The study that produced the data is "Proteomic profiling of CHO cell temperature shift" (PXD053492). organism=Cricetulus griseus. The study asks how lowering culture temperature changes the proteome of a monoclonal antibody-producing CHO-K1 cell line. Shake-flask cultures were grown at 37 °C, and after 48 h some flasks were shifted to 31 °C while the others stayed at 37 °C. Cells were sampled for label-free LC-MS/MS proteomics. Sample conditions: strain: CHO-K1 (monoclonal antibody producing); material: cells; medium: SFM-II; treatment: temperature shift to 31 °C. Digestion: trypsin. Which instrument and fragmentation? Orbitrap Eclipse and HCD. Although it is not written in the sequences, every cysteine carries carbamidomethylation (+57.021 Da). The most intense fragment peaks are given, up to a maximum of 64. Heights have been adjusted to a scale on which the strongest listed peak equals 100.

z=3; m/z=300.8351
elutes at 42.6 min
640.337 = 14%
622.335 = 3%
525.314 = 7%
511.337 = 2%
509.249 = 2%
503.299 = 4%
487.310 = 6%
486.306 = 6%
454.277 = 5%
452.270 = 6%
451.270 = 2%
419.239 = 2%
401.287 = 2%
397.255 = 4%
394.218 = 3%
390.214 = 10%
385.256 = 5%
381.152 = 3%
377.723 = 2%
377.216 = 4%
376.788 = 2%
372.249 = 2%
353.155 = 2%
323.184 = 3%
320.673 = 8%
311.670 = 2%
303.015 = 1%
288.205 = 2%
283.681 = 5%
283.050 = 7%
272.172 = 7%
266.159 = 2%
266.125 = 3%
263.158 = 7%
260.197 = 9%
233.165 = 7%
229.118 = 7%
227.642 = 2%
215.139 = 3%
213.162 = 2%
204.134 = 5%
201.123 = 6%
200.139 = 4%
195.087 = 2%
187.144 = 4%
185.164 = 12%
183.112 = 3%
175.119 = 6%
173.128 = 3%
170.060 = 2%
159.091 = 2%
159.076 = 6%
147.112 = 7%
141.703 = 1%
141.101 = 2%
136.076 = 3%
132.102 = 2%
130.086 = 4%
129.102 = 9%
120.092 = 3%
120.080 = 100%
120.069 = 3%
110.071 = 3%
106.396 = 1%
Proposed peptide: FLDAGHKL
Confidence: 99%
Competing matches: none found
Monoisotopic mass: 899.4865 Da | Intensity explained: 56% | Cleavages seen: 7 of 7 | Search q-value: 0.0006 | Neutral mass: 899.483 Da
Ion assignments: Imm-H = 110.07, Imm-F = 120.08, y1 = 132.10, internal GH = 195.09, internal LD-CO = 201.12, y4²⁺ = 227.64, internal LD = 229.12, a2 = 233.17, y2 = 260.20, y5²⁺ = 263.16, internal AGH = 266.13, internal HK = 266.16, y6-H2O²⁺ = 311.67, y6²⁺ = 320.67, internal GHK = 323.18, y7²⁺ = 377.22, internal DAGH = 381.15, internal AGHK = 394.22, y3 = 397.26, y4 = 454.28, y5 = 525.31, y6-H2O = 622.34, y6 = 640.34